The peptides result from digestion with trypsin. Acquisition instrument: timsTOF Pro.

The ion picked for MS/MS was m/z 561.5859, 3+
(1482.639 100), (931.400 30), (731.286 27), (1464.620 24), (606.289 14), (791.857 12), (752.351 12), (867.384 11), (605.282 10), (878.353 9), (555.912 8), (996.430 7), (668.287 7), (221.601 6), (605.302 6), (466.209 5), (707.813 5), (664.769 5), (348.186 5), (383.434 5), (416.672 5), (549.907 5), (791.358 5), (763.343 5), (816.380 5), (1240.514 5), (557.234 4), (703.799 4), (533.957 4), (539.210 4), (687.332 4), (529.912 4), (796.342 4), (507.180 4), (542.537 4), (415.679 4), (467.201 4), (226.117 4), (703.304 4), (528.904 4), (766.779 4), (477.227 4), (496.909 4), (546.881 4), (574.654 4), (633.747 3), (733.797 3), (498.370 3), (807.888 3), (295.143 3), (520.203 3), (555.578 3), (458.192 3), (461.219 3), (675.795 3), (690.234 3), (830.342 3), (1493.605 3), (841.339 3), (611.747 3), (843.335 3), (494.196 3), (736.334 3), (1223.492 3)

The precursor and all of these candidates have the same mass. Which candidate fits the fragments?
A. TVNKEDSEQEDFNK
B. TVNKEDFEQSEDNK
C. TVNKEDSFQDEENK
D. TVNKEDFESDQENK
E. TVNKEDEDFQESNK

Option E. b and y ions with a match: 5 for A, 5 for B, 6 for C, 5 for D and 14 for E.

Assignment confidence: 0.99
Ions assigned: y3 348.19, y4 477.23, y5 605.28, y6 752.35, y7 867.38, y8 996.43, y10 1240.51, y12 1482.64, y13^2+ 791.36, b6 687.33, b7 816.38, b8 931.40, b8^2+ 466.21, b11^2+ 668.29, y10-NH3 1223.49, y10-H2O^2+ 611.75, y11-H2O^2+ 675.80, y12-H2O 1464.62, b12-NH3^2+ 703.30, prec-H2O^3+ 555.58, prec-NH3^3+ 555.91, internal EDFQ 520.20, b12-NH3^2+ isotope 703.80